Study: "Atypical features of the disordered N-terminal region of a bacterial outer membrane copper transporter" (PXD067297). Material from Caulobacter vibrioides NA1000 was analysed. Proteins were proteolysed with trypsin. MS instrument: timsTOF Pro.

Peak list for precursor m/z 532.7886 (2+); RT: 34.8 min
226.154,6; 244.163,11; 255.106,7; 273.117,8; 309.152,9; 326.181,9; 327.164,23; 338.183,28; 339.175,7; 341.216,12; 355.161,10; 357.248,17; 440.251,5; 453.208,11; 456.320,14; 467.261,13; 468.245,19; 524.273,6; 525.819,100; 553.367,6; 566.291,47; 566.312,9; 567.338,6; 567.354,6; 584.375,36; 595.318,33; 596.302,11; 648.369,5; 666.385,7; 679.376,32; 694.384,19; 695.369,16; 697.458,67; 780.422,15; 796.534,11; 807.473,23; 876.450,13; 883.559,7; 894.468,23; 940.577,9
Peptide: GLNTLIDYR (very high, 99%)
Elemental formula: C47H77N13O15 | Monoisotopic mass: 1063.5662 Da | Error: -3.3 ppm | Bond coverage: 6 of 8 | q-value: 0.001 | Source protein: GTPase Obg/CgtA (cgtA, B8GYI7) | Position in protein: 52-60 | Protein's organism: Caulobacter vibrioides | Specificity: one end was not made by the enzyme | Stretches of unproven order: G1-L2, Y8-R9
Ion assignments: 338.183 (y2), 453.208 (y3), 566.291 (y4), 679.376 (y5), 780.422 (y6), 894.468 (y7), 876.450 (y7-18), 524.273 (p-17^2+)